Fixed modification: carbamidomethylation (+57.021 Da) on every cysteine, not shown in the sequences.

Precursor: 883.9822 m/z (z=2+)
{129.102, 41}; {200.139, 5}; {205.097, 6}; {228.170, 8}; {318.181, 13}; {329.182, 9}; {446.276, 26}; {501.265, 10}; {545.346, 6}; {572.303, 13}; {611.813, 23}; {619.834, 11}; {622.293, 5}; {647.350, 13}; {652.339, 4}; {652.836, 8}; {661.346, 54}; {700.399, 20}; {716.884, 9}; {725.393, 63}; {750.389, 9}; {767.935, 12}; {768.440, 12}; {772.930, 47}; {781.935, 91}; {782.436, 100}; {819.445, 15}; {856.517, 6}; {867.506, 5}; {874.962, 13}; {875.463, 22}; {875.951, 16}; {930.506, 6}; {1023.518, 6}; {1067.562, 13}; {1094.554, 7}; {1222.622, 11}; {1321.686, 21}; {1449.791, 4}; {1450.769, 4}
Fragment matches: 205.097 = y1, 318.181 = y2, 446.276 = y3, 545.346 = y4, 930.506 = y8, 1067.562 = y9, 200.139 = b2, 329.182 = b3, 501.265 = b5, 572.303 = b6, 700.399 = b7, 1023.518 = b10, 1094.554 = b11, 1222.622 = b12, 611.813 = b12^2, 1321.686 = b13, 661.346 = b13^2, 1449.791 = b14, 725.393 = b14^2, 781.935 = b15^2, 819.445 = b8-H2O, 652.339 = b13-H2O^2, 652.836 = b13-NH3^2, 716.884 = b14-NH3^2, 772.930 = b15-H2O^2, 875.463 = precursor-NH3^2, 228.170 = internal VK, 782.436 = b15^2 isotope
Candidate: KAETAAKHGEAQVKIW
Conf.: almost certain
Chemical formula: C79H127N23O23 | Monoisotopic mass: 1765.9475 Da | Matched intensity: 81% | Bond coverage: 12 of 15 | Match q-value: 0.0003 | Measured neutral mass: 1765.950 Da | Order taken from the database: K1-A2, T4-A5, G9-E10

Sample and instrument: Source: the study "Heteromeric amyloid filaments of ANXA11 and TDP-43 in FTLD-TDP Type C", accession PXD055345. The sample was sourced from Homo sapiens. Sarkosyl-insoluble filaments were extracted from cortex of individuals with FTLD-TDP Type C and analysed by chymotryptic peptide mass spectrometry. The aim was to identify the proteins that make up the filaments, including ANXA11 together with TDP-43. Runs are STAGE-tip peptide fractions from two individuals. Recorded for this sample: material: prefrontal cortex, sarkosyl-insoluble filament extract; clinical group: FTLD-TDP type C; extract: sarkosyl-insoluble, chymotrypsin digest; fraction: 3. Digestion protease: chymotrypsin. MS2 spectra: HCD, acquired on Q Exactive Plus.